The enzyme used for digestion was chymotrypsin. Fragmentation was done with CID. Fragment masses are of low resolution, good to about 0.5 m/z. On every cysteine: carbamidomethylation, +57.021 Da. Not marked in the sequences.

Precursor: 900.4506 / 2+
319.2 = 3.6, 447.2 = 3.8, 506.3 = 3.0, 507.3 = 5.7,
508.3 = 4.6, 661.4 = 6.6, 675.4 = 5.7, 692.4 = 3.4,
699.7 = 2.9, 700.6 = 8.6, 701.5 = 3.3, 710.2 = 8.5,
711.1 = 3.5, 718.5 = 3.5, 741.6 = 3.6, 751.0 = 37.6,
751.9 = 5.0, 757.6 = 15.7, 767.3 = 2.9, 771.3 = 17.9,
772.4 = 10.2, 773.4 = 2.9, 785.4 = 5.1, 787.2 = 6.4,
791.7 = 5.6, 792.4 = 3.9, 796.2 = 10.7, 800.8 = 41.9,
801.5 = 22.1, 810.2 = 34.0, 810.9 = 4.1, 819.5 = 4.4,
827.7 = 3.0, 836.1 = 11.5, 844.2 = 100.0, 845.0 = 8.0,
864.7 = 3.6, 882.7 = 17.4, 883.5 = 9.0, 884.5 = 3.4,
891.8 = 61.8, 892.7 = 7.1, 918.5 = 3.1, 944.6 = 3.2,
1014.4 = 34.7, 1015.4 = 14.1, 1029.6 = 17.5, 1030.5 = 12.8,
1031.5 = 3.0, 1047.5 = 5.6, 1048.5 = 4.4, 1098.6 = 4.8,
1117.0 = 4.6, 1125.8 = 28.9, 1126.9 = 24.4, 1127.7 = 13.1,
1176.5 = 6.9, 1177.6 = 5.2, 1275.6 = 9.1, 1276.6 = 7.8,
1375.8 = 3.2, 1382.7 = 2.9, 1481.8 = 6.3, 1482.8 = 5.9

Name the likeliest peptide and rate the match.
- EAPKVVEEQESRVHY (prob. 99%)

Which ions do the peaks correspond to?
319.2 -> y2 | 507.3 -> b5-H2O | 661.4 -> y5 | 800.8 -> y13++ | 810.2 -> b14++ | 836.1 -> y14++ | 882.7 -> b8 | 891.8 -> precursor-H2O++ | 918.5 -> y7 | 1029.6 -> y8-H2O | 1030.5 -> y8-H2O isotope | 1047.5 -> y8 | 1048.5 -> y8 isotope | 1176.5 -> y9 | 1177.6 -> y9 isotope | 1275.6 -> y10 | 1276.6 -> y10 isotope | 1382.7 -> b12 | 1481.8 -> b13 | 1482.8 -> b13 isotope

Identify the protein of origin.
Complement C4-A (C4A, P0C0L4), residues 1454 to 1468 (shared; other genes: 1).